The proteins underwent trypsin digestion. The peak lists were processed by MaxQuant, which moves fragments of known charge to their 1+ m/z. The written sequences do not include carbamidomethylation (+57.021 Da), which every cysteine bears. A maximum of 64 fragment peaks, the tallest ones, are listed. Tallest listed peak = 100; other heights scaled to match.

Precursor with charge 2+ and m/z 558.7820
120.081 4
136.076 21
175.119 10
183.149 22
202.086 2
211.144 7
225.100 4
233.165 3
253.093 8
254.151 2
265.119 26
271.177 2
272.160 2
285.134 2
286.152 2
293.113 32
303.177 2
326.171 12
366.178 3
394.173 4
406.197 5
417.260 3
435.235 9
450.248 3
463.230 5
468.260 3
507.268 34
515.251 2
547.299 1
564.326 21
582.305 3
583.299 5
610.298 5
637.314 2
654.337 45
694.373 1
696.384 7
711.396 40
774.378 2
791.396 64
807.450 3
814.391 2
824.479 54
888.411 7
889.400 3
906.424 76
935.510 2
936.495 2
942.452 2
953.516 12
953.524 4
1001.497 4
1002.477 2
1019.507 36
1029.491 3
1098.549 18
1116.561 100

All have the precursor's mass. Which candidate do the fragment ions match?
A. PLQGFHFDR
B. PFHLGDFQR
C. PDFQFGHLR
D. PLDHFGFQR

The answer is D. The counts of b and y ions that match are 5 for A, 6 for B, 3 for C and 14 for D.

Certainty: very high, 99%
Annotation: 120.08 (imm. F); 175.12 (y_1); 183.15 (a_2); 211.14 (b_2); 225.10 (internal DH-CO); 253.09 (internal DH); 285.13 (internal HF); 286.15 (y_2-NH3); 303.18 (y_2); 326.17 (b_3); 366.18 (internal LDH); 435.24 (a_4); 450.25 (y_3); 463.23 (b_4); 507.27 (y_4); 582.31 (a_5); 610.30 (b_5); 637.31 (y_5-NH3); 654.34 (y_5); 791.40 (y_6); 814.39 (b_7); 888.41 (y_7-H2O); 889.40 (y_7-NH3); 906.42 (y_7); 942.45 (b_8); 1001.50 (y_8-H2O); 1002.48 (y_8-NH3); 1019.51 (y_8); 1116.56 (precursor)